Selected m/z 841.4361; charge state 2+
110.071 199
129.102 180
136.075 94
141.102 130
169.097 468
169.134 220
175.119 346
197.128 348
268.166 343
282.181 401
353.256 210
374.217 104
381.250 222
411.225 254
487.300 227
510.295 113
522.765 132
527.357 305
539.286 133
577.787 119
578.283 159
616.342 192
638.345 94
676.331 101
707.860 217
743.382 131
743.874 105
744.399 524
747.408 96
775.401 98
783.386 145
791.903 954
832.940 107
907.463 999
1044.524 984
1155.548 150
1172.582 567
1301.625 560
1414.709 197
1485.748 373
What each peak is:
- 110.071: imm H
- 136.075: imm Y
- 141.102: internal-PA-CO
- 169.097: internal-PA
- 169.134: a(2)
- 175.119: y(1)
- 197.128: b(2)
- 268.166: b(3)
- 282.181: internal-PAL
- 353.256: a(4)
- 374.217: y(3)
- 381.250: b(4)
- 411.225: internal-PALE
- 487.300: y(4)
- 510.295: b(5)
- 522.765: y(8)++
- 539.286: internal-PALEQ
- 577.787: y(9)-H2O++
- 578.283: y(9)-NH3++
- 616.342: y(5)
- 707.860: y(11)++
- 743.382: y(12)++
- 744.399: y(6)
- 783.386: y(13)-NH3++
- 791.903: y(13)++
- 907.463: y(7)
- 1044.524: y(8)
- 1155.548: y(9)-NH3
- 1172.582: y(9)
- 1301.625: y(10)
- 1414.709: y(11)
- 1485.748: y(12)
Top candidate: VPALEQHYQELQAR
P(correct): 0.99
Formula: C74H116N22O23; Calculated monoisotopic mass: 1680.8584 Da; Cleavages seen: 12 of 13; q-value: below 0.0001; Source protein: Spectrin beta chain (SPTBN2, G1T7I5); Position in protein: 861-874

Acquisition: The material is from Oryctolagus cuniculus. Conditions of this sample: material: brain-derived extracellular vesicles. The enzyme used for digestion was trypsin. Recorded on Orbitrap Exploris 240.